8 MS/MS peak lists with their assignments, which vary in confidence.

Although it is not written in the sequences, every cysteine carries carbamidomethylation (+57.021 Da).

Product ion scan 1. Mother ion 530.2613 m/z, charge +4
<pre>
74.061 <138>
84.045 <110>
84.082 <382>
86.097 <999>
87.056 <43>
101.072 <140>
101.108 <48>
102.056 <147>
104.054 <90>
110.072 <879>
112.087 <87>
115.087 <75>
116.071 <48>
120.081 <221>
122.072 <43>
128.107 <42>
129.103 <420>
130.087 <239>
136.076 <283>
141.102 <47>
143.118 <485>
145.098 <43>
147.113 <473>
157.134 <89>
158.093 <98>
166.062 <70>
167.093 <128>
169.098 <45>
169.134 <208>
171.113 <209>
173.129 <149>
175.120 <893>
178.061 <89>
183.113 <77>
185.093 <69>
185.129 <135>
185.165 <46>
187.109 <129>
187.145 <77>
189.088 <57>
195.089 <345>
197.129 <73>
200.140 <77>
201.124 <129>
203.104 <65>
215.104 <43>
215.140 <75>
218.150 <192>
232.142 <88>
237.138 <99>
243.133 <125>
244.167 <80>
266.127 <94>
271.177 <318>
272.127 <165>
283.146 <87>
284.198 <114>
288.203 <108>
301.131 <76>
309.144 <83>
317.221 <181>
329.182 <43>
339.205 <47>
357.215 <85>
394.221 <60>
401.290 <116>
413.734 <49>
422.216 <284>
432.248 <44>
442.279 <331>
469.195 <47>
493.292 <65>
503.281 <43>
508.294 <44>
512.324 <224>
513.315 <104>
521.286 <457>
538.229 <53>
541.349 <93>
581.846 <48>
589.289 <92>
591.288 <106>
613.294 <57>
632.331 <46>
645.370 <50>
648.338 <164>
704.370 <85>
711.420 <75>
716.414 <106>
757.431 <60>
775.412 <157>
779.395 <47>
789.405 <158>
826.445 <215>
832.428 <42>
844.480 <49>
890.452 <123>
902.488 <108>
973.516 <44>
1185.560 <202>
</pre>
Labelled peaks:
ion	m/z
y1+ +K	147.113
y1++	74.061
y2+ +A	218.150
y6+	648.338
y11+	1185.560
b2+ +VH	237.138
b5+ +GGA	422.216
b6+ +V	521.286
b18+++	591.288
y1-H2O+	129.103
y1-NH3+	130.087
y2-H2O+	200.140
y2-NH3+	201.124
y3-H2O+	329.182
b6-H2O+	503.281
a5+	394.221
a6+	493.292
internal PSS	272.127
internal PSSHE	538.229
imm(E-H2O)	84.045
imm(K-NH3)	84.082
imm(K)	101.108
imm(E)	102.056
imm(H)	110.072
imm(F)	120.081
Likeliest peptide: VHGGAVPVSEPSSHEPGFEAK [90%]
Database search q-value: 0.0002
Observed mass: 2117.016 Da

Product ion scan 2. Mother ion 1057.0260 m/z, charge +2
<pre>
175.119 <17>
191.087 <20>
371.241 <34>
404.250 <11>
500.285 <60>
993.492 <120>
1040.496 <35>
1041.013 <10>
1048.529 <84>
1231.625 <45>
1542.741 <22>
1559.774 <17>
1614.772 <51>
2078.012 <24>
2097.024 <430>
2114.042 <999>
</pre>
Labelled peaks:
ion	m/z
y1+ +R	175.119
y3+ +PV	371.241
y4+ +E	500.285
y10+	1231.625
parent-NH3++	1048.529
Likeliest peptide: QQAQVPTEPHPERDEPVR [60%]
Observed mass: 2112.037 Da

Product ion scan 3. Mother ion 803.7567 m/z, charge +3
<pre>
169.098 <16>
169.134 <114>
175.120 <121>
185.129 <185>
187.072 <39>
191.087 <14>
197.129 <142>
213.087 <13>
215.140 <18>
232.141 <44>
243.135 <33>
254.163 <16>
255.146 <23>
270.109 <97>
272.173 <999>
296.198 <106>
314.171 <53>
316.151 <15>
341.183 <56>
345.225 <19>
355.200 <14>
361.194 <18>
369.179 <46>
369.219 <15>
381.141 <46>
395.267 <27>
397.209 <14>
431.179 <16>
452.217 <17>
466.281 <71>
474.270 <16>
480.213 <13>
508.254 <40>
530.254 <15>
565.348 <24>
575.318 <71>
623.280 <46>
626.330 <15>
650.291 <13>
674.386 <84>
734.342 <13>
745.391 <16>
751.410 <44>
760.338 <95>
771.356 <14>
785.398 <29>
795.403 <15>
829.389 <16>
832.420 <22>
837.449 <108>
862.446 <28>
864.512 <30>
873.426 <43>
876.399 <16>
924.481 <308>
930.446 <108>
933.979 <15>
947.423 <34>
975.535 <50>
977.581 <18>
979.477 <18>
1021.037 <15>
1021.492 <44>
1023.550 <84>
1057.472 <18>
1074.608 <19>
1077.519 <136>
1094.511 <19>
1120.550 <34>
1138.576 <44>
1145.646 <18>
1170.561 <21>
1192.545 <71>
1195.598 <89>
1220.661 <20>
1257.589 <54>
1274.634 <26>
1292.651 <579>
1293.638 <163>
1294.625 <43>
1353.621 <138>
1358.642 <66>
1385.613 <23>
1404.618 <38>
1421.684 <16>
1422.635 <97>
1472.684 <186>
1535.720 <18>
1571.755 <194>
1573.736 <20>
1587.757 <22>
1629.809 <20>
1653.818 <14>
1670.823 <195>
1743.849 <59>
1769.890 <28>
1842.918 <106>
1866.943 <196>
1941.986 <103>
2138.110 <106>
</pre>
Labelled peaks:
ion	m/z
y1+ +R	175.120
y2+ +P	272.173
y7+	829.389
y15+	1629.809
y16+ +N	1743.849
y17+ +V	1842.918
y18+ +V	1941.986
y19++ +V	1021.037
b21+	2138.110
y2-H2O+	254.163
y2-NH3+	255.146
internal PVV	296.198
internal PVVV	395.267
Likeliest peptide: TGLPVVVNTSLNTAGRPMVDDPR [90%]
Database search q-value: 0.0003
Observed mass: 2408.248 Da

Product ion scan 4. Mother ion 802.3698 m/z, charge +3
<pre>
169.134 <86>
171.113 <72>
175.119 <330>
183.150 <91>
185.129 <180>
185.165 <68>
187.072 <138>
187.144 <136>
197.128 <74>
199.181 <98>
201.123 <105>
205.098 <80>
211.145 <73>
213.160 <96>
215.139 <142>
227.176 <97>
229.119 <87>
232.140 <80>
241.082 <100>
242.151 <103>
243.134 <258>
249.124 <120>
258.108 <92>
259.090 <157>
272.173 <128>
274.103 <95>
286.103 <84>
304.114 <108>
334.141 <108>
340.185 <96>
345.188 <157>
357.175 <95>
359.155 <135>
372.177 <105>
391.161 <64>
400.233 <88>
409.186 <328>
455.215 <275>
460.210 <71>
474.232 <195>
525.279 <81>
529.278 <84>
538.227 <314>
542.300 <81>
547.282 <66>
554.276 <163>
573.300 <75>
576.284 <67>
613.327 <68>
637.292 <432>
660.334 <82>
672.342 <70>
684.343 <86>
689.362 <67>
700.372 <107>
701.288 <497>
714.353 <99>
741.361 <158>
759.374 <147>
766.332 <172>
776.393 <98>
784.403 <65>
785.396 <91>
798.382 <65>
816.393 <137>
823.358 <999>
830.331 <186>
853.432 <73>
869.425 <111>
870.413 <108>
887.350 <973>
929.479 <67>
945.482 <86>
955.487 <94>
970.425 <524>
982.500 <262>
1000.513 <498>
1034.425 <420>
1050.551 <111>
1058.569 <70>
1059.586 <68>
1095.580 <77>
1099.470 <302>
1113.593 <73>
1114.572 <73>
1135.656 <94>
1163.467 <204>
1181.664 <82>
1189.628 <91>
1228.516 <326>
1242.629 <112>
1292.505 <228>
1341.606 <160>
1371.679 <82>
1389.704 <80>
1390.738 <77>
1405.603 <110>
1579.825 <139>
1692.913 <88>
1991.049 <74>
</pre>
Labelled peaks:
ion	m/z
y1+ +R	175.119
y3+ +SM(ox)	409.186
y3++	205.098
y4+ +E	538.227
y5+ +Y	701.288
y6+ +E	830.331
y7+ +G	887.350
y8+ +F	1034.425
y9+ +E	1163.467
y10+ +E	1292.505
y11+ +L	1405.603
b2+ +AL	185.129
b3+ +G	242.151
b5+ +WT	529.278
b7+ +TE	759.374
b9+ +QI	1000.513
b10+ +L	1113.593
b11+ +E	1242.629
b12+ +E	1371.679
y3-CH4SO+	345.188
y4-CH4SO+	474.232
y5-CH4SO+	637.292
y6-CH4SO+	766.332
y7-CH4SO+	823.358
y8-CH4SO+	970.425
y9-CH4SO+	1099.470
y10-CH4SO+	1228.516
b7-H2O+	741.361
b8-H2O+	869.425
b8-NH3+	870.413
b9-H2O+	982.500
b10-H2O+	1095.580
internal EFG	334.141
internal TEQ	359.155
internal LEE	372.177
Likeliest peptide: ALGWTTEQILEEFGEYESM(ox)R [99%]
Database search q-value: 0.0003
Observed mass: 2404.088 Da

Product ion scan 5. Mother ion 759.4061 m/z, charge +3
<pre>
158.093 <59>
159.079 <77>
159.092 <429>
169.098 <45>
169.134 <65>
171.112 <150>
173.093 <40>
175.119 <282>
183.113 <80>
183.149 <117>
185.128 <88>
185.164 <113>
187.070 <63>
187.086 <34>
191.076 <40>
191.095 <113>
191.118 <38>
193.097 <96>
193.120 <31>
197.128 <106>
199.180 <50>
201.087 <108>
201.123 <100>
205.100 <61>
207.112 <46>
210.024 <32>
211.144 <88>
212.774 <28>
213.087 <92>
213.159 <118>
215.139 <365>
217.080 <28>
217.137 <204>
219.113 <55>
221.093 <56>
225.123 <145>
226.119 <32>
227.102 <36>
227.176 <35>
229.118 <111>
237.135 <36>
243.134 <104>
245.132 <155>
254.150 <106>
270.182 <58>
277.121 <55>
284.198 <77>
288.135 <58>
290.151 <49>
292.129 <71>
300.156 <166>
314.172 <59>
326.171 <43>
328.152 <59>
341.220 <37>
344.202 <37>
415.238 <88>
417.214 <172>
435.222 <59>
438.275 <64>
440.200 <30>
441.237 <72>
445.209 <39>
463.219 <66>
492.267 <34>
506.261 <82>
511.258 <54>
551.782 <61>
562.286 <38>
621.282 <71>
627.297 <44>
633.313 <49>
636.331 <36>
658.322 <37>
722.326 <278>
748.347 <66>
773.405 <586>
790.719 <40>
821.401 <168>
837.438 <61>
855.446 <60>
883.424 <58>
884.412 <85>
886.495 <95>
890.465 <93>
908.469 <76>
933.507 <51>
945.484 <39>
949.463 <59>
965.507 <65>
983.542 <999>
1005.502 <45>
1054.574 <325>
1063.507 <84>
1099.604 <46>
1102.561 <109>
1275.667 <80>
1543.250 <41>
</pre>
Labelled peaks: no ion series assigned
Likeliest peptide: unidentified
Observed mass: 2275.196 Da

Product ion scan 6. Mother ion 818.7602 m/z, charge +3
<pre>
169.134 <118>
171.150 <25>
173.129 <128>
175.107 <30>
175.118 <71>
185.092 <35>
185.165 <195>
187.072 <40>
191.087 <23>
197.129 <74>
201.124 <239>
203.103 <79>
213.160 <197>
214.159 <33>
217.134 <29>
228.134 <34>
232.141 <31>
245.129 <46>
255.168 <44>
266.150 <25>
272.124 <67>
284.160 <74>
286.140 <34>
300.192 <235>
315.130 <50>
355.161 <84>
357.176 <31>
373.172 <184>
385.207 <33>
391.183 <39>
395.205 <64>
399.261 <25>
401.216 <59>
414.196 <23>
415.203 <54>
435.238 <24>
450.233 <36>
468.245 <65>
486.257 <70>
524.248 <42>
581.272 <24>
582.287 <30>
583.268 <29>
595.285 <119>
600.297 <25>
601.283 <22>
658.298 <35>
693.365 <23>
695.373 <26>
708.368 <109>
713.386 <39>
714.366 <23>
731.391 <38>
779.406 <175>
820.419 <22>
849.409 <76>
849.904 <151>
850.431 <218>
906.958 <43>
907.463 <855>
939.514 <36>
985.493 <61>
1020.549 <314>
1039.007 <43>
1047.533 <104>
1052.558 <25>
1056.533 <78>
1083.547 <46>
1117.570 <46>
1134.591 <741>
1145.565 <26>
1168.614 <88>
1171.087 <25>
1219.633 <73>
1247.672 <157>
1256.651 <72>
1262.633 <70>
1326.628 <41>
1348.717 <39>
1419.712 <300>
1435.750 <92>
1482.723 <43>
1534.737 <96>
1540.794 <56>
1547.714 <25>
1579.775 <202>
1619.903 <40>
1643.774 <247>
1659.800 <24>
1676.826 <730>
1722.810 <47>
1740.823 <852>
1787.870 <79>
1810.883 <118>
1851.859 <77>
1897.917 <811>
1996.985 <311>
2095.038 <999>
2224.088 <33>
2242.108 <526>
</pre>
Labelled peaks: no ion series assigned
Likeliest peptide: not identified
Observed mass: 2453.259 Da

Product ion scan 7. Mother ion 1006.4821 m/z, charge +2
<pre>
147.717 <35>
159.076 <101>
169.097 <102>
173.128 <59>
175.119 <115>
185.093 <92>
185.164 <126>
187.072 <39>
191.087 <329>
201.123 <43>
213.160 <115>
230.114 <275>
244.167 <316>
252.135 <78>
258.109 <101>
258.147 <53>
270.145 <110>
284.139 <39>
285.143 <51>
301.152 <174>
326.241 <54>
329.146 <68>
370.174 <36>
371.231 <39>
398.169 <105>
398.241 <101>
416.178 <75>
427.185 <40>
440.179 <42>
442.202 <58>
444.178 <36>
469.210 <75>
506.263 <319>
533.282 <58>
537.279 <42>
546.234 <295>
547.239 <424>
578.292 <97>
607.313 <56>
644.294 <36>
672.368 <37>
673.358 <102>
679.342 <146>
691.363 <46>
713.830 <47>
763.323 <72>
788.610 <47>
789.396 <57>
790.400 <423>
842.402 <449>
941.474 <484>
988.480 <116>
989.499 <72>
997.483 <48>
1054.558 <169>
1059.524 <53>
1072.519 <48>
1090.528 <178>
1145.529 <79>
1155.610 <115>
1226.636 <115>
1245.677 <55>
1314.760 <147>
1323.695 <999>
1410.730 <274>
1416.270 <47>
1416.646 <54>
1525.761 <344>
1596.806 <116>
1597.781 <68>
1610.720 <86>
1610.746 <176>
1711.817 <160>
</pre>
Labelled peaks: no ion series assigned
Likeliest peptide: no peptide assigned
Observed mass: 2010.950 Da

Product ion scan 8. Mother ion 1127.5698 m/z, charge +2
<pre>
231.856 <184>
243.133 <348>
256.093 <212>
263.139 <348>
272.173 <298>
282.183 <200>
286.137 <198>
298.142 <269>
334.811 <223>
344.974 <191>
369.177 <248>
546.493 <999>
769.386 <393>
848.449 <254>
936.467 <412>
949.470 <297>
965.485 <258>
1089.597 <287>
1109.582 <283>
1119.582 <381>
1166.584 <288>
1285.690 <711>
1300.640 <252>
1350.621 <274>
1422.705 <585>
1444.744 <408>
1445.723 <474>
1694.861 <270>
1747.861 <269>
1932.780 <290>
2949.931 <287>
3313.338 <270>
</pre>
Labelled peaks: no ion series assigned
Likeliest peptide: none found
Observed mass: 2253.125 Da

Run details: Sample species: Streptomyces rimosus subsp. rimosus. The digest was prepared with trypsin. MS instrument: Q Exactive HF. These are deconvoluted peaks, so an ion of higher charge, the precursor included, can appear at its 1+ m/z.